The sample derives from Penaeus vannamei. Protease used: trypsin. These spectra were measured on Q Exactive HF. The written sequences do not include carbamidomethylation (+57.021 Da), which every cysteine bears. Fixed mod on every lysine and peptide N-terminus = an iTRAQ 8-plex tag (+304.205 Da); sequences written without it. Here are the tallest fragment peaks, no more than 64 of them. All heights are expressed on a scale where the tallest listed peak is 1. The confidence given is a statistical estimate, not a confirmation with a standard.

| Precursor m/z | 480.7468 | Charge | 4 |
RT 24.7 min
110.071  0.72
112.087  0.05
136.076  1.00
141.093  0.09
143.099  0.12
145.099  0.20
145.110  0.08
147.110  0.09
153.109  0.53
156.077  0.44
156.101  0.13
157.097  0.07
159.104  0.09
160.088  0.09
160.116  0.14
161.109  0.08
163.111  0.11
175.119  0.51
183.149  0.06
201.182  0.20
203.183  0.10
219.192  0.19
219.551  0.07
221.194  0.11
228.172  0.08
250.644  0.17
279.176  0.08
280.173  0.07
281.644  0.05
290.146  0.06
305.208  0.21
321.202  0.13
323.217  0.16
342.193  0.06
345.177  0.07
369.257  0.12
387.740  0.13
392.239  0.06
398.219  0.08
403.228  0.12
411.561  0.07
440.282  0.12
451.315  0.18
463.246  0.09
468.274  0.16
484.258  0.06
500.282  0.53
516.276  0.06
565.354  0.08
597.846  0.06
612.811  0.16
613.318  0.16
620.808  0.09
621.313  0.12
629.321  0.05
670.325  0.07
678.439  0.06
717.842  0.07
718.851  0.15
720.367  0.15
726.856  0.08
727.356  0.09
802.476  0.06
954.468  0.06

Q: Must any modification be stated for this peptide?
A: Yes, the peptide has oxidation on P2.

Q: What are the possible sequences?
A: YP[Oxidation]DNRPHGYPLDR
Assignment confidence: probable, 85%

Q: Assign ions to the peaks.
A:
y1 175.119
y2 290.146
y3 403.228
y4 500.282
y4++ 250.644
y6 720.367
y8 954.468
y10++ 612.811
y11++ 670.325
y12++ 726.856
b1 468.274
b8++ 629.321
y12-H2O++ 717.842
b8-NH3++ 620.808
a1 440.282
immonium H 110.071
immonium R-NH3 112.087
immonium Y 136.076
y10++ isotope 613.318
b8-NH3++ isotope 621.313
y12++ isotope 727.356

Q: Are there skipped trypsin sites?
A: No.